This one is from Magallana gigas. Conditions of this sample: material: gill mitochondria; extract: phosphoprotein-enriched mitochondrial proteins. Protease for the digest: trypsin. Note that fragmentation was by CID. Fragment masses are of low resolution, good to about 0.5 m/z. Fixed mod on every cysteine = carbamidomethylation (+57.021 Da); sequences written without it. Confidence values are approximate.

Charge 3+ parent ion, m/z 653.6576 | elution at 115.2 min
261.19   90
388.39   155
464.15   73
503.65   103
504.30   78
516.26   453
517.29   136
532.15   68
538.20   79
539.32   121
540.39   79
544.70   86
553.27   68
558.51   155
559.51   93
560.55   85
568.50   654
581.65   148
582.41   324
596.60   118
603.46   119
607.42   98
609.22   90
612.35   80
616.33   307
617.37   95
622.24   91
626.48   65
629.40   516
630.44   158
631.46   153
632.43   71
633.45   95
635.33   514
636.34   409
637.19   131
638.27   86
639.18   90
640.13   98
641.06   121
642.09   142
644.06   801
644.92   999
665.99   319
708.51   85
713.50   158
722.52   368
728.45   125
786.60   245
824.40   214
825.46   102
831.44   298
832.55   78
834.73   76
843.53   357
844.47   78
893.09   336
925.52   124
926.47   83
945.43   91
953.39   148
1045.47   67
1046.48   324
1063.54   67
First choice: DLSDHNISAYDVLQNVR 99%
Explained intensity: 39%
Measured neutral mass: 1957.951 Da
Residues the ladder does not order: D1-H5, N6-S8, N15-V16
Identified fragments: b5 at 568.50, y5 at 629.40, y4 at 516.26, b13++ at 722.52, y7 at 843.53, b16++ at 893.09, b12++ at 665.99, b11++ at 616.33, b14++ at 786.60, b13-H2O++ at 713.50, y5 isotope at 630.44, y3 at 388.39, b9 at 953.39, y4 isotope at 517.29, y6 at 728.45, y9++ at 539.32, b11-H2O++ at 607.42, y5-NH3 at 612.35, y7 isotope at 844.47